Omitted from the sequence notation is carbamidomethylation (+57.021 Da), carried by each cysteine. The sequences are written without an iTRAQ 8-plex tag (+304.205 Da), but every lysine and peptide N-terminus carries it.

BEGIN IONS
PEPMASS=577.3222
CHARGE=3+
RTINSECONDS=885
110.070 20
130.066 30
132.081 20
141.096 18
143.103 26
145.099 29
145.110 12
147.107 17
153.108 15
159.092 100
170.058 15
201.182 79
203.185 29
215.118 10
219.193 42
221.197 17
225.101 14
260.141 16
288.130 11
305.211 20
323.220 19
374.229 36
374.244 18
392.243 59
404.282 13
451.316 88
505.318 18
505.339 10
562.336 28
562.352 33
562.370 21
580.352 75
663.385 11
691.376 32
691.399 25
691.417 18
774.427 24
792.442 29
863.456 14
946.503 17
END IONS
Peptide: SIGETATWEK [fair, 65%]; SLGETATWEK [speculative, 35%]
These differ only by I and L, which have the same mass.
Peaks accounted for (best match): imm W (159.092), tag ion (305.211), b1 (392.243), y1 (451.316), b3 (562.352), y2 (580.352), b4 (691.399), b5-H2O (774.427), b5 (792.442), b7-H2O (946.503)

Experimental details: The analysed material came from Arachis hypogaea. Recorded for this sample: run type: fraction series; material: shell; extract: high-pH reversed-phase peptide fraction; itraq channels: mixed treatment conditions. Proteolysis: trypsin. The instrument used was TripleTOF 5600.